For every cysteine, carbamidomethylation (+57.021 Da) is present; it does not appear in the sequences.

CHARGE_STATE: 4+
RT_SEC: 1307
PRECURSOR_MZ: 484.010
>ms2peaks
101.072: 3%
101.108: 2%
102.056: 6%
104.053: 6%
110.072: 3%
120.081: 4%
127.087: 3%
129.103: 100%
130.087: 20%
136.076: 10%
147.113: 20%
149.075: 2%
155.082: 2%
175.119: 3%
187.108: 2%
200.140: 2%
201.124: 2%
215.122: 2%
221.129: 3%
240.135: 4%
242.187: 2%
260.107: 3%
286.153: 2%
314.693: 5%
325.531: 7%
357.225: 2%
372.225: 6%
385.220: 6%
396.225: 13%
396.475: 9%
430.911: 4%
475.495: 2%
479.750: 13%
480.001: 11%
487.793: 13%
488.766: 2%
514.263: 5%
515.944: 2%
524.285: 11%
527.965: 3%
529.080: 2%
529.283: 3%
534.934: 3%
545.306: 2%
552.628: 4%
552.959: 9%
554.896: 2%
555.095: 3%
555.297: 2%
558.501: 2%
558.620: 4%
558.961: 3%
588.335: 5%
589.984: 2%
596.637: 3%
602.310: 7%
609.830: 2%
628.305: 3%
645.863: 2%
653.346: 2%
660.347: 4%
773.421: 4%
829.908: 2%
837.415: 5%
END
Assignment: KMQANNAKAMSARAEAIK (high, 90%)
Modified residues: none
Elemental formula: C79H141N27O25S2
Calculated mass: 1932.0033 Da
Explained intensity: 57%
Bonds covered: 8 of 17
Source protein: Large ribosomal subunit protein eL29 (RPL29, P47914)
Protein's organism: Homo sapiens
Neutral mass: 1932.011 Da
Annotation: immonium Q = 101.072 | a1 = 101.108 | immonium E = 102.056 | immonium M = 104.053 | y1-H2O = 129.103 | y1-NH3 = 130.087 | y1 = 147.113 | y2-H2O = 242.187 | int. NAKA = 385.220 | precursor-NH3++++ = 479.750 | precursor-NH3++++ isotope = 480.001 | y9++ = 488.766 | y15+++ = 515.944 | y10++ = 524.285 | b15+++ = 534.934 | y11++ = 588.335 | y17+++ = 602.310 | y15++ = 773.421 | b16++ = 837.415

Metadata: Biological source: Homo sapiens. The protease used was trypsin. Which fragmentation method? HCD.